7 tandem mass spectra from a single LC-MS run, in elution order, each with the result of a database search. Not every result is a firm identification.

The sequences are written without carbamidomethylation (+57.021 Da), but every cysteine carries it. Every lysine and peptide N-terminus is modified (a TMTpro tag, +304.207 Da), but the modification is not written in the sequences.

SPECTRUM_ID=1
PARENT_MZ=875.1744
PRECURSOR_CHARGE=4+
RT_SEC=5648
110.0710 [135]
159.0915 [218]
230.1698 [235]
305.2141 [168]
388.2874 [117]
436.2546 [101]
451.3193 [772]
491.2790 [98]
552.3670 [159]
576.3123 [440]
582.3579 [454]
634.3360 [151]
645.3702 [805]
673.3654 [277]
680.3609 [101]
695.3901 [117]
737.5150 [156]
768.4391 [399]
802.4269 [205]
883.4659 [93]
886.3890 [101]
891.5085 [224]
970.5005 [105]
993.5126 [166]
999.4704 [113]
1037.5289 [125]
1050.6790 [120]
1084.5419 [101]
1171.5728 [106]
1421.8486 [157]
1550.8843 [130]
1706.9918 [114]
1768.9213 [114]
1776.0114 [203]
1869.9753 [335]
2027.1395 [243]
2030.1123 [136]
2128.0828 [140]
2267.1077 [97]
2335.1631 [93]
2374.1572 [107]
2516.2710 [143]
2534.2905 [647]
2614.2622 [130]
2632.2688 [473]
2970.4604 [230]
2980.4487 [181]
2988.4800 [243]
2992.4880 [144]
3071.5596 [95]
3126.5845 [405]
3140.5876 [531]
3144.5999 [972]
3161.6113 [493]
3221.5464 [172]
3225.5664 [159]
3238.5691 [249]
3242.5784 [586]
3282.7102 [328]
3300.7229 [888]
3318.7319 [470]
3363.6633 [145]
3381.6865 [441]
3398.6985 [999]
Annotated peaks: imm(W) = 159.0915 | cleaved tag = 305.2141 | y1 = 451.3193 | y2 = 582.3579 | b1 = 737.5150 | y3 = 768.4391 | y4 = 883.4659 | y5 = 970.5005 | b4 = 1050.6790 | y6 = 1084.5419 | y7 = 1171.5728 | b7 = 1421.8486 | b8 = 1550.8843 | b9 = 1706.9918 | b10-H3PO4 = 1776.0114 | b13-H3PO4 = 2128.0828 | b18-H3PO4 = 2632.2688
Top candidate: KIAELEEERS[Phospho]QGS[Phospho]TSNSDWMK
Posterior probability: 0.70
Other possibilities: KIAELEEERS[Phospho]QGST[Phospho]SNSDWMK (0.15); KIAELEEERSQGS[Phospho]T[Phospho]SNSDWMK (0.05)

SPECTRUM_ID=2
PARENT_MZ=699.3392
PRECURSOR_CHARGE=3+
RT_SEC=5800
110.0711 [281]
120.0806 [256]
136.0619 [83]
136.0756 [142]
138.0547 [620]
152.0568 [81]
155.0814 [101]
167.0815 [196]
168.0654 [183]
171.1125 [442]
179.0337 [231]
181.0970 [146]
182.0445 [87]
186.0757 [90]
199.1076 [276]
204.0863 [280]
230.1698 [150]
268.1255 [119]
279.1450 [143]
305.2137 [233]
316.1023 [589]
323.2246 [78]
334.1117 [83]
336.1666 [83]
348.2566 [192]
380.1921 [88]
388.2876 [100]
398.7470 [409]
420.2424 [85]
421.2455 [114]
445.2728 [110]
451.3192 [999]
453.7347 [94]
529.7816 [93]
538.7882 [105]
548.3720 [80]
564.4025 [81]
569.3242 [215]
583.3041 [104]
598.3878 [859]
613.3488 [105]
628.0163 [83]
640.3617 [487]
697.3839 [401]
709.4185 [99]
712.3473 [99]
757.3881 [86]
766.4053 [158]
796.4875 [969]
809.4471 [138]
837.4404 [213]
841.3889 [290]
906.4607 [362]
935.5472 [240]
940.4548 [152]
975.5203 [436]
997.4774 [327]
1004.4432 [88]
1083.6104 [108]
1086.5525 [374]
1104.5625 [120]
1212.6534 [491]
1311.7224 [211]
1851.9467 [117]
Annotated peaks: imm(F) = 120.0806 | imm(Y) = 136.0756 | cleaved tag = 305.2137 | y4^2+ = 398.7470 | y1 = 451.3192 | b2 = 569.3242 | y2 = 598.3878 | b3 = 640.3617 | b4 = 697.3839 | b5-H3PO4 = 766.4053 | y4 = 796.4875 | b6-H3PO4 = 837.4404 | b7-H3PO4 = 1004.4432
Top candidate: YTAGS[Phospho]AS[Phospho]PTPTFK
Posterior probability: 0.85
Other possibilities: YTAGS[Phospho]ASPT[Phospho]PTFK (0.05)
Monoisotopic mass: 2094.9925 Da; Mass error: +1.5 ppm; Intensity explained: 37%; Cleavages seen: 6 of 12

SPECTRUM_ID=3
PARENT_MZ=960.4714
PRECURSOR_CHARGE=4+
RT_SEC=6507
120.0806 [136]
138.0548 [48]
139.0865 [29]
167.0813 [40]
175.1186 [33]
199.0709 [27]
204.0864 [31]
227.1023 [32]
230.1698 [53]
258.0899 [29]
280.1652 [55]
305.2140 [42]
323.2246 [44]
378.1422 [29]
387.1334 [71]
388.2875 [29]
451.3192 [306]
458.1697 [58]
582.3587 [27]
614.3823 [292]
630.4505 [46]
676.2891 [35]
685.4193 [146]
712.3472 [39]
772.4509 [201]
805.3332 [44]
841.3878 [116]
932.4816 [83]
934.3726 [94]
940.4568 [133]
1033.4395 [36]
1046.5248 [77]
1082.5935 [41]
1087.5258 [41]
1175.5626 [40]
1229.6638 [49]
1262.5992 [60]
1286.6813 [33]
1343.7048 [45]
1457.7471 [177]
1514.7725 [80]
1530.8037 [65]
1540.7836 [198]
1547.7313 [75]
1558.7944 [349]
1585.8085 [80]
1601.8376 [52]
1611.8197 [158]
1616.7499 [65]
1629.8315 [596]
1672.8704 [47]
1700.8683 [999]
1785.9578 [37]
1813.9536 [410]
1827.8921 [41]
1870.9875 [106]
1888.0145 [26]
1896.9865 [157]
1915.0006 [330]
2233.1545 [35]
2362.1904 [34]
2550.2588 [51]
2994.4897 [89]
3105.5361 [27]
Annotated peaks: imm(F) = 120.0806 | internal-PE = 227.1023 | cleaved tag = 305.2140 | internal-PLS[Phospho] = 378.1422 | y1 = 451.3192 | y2 = 614.3823 | y3 = 685.4193 | y4 = 772.4509 | y5 = 932.4816 | y6 = 1046.5248 | b6 = 1082.5935 | y7 = 1175.5626 | b7 = 1229.6638 | y8 = 1262.5992 | b8 = 1286.6813 | b9 = 1343.7048 | b10 = 1457.7471 | a11 = 1530.8037 | b11-H2O = 1540.7836 | y11 = 1547.7313 | b11 = 1558.7944 | a12 = 1601.8376 | b12-H2O = 1611.8197 | y12-H3PO4 = 1616.7499 | b12 = 1629.8315 | a13 = 1672.8704 | b13 = 1700.8683 | a14 = 1785.9578 | b14 = 1813.9536 | b15-H2O = 1896.9865 | b15 = 1915.0006
Top candidate: RPEFFTFGGNTAALTPLS[Phospho]PSTSENCSAYK
Posterior probability: 0.98
Monoisotopic mass: 3837.8570 Da; Mass error: -0.1 ppm; Intensity explained: 76%; Cleavages seen: 19 of 28; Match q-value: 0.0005

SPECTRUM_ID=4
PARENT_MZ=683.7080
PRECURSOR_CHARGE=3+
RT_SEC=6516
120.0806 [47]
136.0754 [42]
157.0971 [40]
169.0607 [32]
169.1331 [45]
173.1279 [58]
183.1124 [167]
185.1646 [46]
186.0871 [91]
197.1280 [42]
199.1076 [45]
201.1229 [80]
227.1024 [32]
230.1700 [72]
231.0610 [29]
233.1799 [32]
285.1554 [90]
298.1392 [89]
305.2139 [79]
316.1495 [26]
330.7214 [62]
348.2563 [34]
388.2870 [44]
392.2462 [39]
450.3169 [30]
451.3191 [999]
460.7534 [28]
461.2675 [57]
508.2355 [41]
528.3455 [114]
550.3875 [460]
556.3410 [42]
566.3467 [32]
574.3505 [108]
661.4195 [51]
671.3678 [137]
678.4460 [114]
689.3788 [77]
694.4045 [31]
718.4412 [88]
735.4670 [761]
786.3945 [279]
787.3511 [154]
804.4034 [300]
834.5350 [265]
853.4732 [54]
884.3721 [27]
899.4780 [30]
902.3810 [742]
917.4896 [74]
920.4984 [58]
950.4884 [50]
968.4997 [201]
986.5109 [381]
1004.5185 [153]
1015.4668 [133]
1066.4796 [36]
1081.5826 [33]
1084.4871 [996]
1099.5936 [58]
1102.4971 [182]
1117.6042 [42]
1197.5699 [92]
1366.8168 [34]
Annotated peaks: internal-VG = 157.0971 | internal-LS-CO = 173.1279 | internal-LS-H2O = 183.1124 | internal-GQ = 186.0871 | internal-LS = 201.1229 | internal-DD = 231.0610 | internal-VGQ = 285.1554 | internal-DLS-H2O = 298.1392 | cleaved tag = 305.2139 | internal-DLS = 316.1495 | b1 = 392.2462 | y1 = 451.3191 | b2-H3PO4 = 461.2675 | y2 = 550.3875 | b3-H3PO4 = 574.3505 | y3-NH3 = 661.4195 | y3 = 678.4460 | b4-H3PO4 = 689.3788 | y4-NH3 = 718.4412 | y4 = 735.4670 | b4 = 787.3511 | b5-H3PO4 = 804.4034 | y5 = 834.5350 | b5-H2O = 884.3721 | b5 = 902.3810 | b6-H3PO4 = 917.4896 | b7-H3PO4 = 1004.5185 | b6 = 1015.4668 | b7-H2O = 1084.4871 | b7 = 1102.4971 | b8-H3PO4 = 1117.6042 | b8-H2O = 1197.5699
Top candidate: SS[Phospho]LDDLSIVGQVK
Posterior probability: 0.98
Monoisotopic mass: 2048.1052 Da; Mass error: -1.5 ppm; Intensity explained: 75%; Cleavages seen: 10 of 12; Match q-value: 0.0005

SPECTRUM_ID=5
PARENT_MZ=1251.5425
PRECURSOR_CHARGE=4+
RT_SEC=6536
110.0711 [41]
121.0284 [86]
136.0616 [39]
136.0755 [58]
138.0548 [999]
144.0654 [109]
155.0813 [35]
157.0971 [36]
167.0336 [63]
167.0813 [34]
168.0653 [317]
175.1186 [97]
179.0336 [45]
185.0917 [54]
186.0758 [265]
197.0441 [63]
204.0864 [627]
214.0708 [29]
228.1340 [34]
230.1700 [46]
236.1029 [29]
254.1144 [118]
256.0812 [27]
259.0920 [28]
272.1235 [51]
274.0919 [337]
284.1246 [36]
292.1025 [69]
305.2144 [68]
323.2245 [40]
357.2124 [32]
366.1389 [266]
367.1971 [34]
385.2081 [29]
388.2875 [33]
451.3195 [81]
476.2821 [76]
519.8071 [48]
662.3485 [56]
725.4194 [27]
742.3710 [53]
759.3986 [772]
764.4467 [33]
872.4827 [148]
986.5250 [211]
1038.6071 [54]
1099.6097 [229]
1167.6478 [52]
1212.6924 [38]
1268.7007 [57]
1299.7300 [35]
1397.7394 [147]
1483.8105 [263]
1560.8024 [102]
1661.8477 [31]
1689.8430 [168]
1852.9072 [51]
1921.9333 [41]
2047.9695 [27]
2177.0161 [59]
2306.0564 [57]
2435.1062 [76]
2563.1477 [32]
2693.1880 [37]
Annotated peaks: imm(Y) = 136.0755 | y1 = 175.1186 | internal-PSS-H2O = 254.1144 | internal-PSS = 272.1235 | internal-GEP = 284.1246 | cleaved tag = 305.2144 | internal-PSSI = 385.2081 | y4 = 476.2821 | b4^2+ = 519.8071 | y6 = 662.3485 | y7-NH3 = 742.3710 | y7 = 759.3986 | y8 = 872.4827 | y9 = 986.5250 | b4 = 1038.6071 | y10 = 1099.6097 | b5 = 1167.6478 | y11 = 1212.6924 | b6 = 1268.7007 | y12 = 1299.7300 | b7 = 1397.7394 | y14 = 1483.8105 | b8 = 1560.8024 | a9 = 1661.8477 | b9 = 1689.8430 | b10 = 1852.9072 | b11-H3PO4 = 1921.9333
Top candidate: GEKDETEYEYS[Phospho]GS[Phospho]EEEEEENDSGEPSSILNLPGESTLR
Posterior probability: 0.35
Other possibilities: GEKDETEYEYS[Phospho]GSEEEEEENDS[Phospho]GEPSSILNLPGESTLR (0.35); GEKDETEYEYSGS[Phospho]EEEEEENDS[Phospho]GEPSSILNLPGESTLR (0.15)

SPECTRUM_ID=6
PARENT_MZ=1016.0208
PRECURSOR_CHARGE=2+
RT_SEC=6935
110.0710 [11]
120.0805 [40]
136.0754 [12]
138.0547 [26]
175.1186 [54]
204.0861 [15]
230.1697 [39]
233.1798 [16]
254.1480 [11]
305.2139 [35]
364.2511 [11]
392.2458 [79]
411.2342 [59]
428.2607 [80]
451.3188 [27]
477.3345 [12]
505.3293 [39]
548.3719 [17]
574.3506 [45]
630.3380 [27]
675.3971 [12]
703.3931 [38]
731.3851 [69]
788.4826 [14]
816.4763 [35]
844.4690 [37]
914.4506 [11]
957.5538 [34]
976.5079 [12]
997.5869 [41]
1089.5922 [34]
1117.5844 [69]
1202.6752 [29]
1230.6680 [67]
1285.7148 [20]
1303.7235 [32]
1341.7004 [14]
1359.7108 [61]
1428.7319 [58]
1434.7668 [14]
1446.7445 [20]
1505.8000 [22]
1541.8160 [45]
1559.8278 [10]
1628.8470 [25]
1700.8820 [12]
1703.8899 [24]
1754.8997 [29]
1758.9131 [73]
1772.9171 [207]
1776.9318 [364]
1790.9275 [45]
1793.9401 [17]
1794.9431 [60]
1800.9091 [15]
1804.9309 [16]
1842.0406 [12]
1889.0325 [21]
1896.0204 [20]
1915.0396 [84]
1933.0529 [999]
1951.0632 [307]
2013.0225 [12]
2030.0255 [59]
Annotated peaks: y1 = 175.1186 | internal-PGV = 254.1480 | cleaved tag = 305.2139 | a1 = 364.2511 | b1 = 392.2458 | y4-NH3 = 411.2342 | y4 = 428.2607 | a2 = 477.3345 | b2 = 505.3293 | b3-H3PO4 = 574.3506 | y6 = 630.3380 | b4-H3PO4 = 703.3931 | y7 = 731.3851 | b5-H3PO4 = 816.4763 | y8 = 844.4690 | b5 = 914.4506 | y9 = 957.5538 | b6-H3PO4 = 976.5079 | b7-H3PO4 = 1089.5922 | y10 = 1117.5844 | b8-H3PO4 = 1202.6752 | y11 = 1230.6680 | b9-H3PO4 = 1303.7235 | y12-H2O = 1341.7004 | y12 = 1359.7108 | y13-H3PO4 = 1428.7319 | b10-H3PO4 = 1434.7668 | b11-H3PO4 = 1505.8000 | y14-H3PO4 = 1541.8160
Top candidate: SLS[Phospho]ELCLITMAPGVR
Posterior probability: 0.99
Monoisotopic mass: 2030.0266 Da; Mass error: +0.2 ppm; Intensity explained: 29%; Cleavages seen: 11 of 14

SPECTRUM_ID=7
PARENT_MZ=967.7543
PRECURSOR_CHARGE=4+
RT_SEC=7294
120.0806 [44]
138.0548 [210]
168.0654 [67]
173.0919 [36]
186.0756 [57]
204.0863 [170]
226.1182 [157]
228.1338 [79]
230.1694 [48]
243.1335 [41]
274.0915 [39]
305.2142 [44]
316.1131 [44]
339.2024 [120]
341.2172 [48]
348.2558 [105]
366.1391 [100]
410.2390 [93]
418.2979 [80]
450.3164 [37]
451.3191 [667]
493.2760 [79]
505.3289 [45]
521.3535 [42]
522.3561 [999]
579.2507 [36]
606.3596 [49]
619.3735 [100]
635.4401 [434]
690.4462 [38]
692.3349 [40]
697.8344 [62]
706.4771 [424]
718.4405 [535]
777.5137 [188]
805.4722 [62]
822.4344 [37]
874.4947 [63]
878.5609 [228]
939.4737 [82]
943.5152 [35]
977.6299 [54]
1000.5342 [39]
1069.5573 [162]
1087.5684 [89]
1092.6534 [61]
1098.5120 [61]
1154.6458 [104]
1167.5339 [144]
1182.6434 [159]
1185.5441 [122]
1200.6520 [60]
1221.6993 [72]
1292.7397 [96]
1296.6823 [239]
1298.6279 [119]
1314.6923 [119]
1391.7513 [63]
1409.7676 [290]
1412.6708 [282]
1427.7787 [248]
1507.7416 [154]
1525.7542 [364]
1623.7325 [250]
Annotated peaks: internal-AT = 173.0919 | internal-PQ = 226.1182 | internal-IN = 228.1338 | internal-LE = 243.1335 | cleaved tag = 305.2142 | internal-AED = 316.1131 | internal-PQL = 339.2024 | internal-INL = 341.2172 | internal-PQLA = 410.2390 | b1 = 418.2979 | y1 = 451.3191 | b2 = 505.3289 | y2 = 522.3561 | b3 = 619.3735 | y3 = 635.4401 | a4 = 690.4462 | y4 = 706.4771 | b4 = 718.4405 | y5 = 777.5137 | b5 = 805.4722 | b6-H3PO4 = 874.4947 | y6 = 878.5609 | y7 = 977.6299 | y8 = 1092.6534 | b8-H3PO4 = 1098.5120 | b9-H3PO4 = 1185.5441 | y9 = 1221.6993 | y10 = 1292.7397 | b10-H3PO4 = 1298.6279 | b11-H3PO4 = 1412.6708 | b12-H3PO4 = 1525.7542 | b12 = 1623.7325
Top candidate: LSNVSS[Phospho]S[Phospho]GSINLLESPQLATLAEDVTAALAK
Posterior probability: 0.55
Other possibilities: LSNVSS[Phospho]SGS[Phospho]INLLESPQLATLAEDVTAALAK (0.30); LSNVSSS[Phospho]GS[Phospho]INLLESPQLATLAEDVTAALAK (0.10)

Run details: Taxon: Rattus norvegicus. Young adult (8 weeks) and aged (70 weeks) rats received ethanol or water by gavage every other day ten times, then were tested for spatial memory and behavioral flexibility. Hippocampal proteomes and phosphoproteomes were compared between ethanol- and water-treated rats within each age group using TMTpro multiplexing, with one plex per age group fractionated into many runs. Experimental condition: material: hippocampus; time: aged (70 weeks old at start); extract: phosphopeptide enrichment; tmt mix: ethanol gavage and water gavage rats; fraction: 11. Protein cleavage by trypsin. Measurements were performed with Q Exactive HF as the instrument.